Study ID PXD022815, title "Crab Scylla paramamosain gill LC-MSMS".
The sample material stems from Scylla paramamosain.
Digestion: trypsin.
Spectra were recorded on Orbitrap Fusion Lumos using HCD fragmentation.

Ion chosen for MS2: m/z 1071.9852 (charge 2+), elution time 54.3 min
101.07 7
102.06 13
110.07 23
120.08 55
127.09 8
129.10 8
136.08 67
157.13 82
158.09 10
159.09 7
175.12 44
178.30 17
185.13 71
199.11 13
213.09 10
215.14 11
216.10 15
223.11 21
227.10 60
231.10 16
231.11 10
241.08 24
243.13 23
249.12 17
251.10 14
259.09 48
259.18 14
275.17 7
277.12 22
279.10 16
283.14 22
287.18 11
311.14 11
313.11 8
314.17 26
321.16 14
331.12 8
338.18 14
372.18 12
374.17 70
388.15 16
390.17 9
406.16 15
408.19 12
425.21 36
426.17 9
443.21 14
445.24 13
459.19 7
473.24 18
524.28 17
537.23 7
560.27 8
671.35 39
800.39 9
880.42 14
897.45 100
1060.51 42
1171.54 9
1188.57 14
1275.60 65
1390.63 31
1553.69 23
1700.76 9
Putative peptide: ALEEFYDSQYPEFVSYR, 99%
Modified residues: none; Formula: C100H135N21O32; Monoisotopic mass: 2141.9582 Da; Matched intensity: 91%; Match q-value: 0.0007; Taxon: Scylla paramamosain
Peak annotations: 101.07 imm(Q), 102.06 imm(E), 120.08 imm(F), 136.08 imm(Y), 157.13 a_2, 158.09 y_1-NH3, 175.12 y_1, 185.13 b_2, 199.11 int PE-CO, 215.14 int LE-CO, 216.10 int SQ, 223.11 int SY-CO, 227.10 int PE, 231.10 int EE-CO, 241.08 int EE-H2O, 243.13 int LE, 249.12 int EF-CO, 251.10 int SY, 259.09 int EE, 277.12 int EF, 279.10 int YD, 283.14 int FY-CO, 311.14 int FY, 313.11 int DSQ-H2O, 314.17 b_3, 321.16 y_2-NH3, 331.12 int DSQ, 338.18 y_2, 372.18 int LEE, 374.17 int PEF, 388.15 int EEF-H2O, 390.17 int YPE, 406.16 int EEF, 408.19 y_3-NH3, 425.21 y_3, 426.17 int FYD, 443.21 b_4, 473.24 int PEFV, 524.28 y_4, 537.23 int YPEF, 560.27 int PEFVS, 671.35 y_5, 800.39 y_6, 880.42 y_7-NH3, 897.45 y_7, 1060.51 y_8, 1171.54 y_9-NH3, 1188.57 y_9, 1275.60 y_10, 1390.63 y_11, 1553.69 y_12, 1700.76 y_13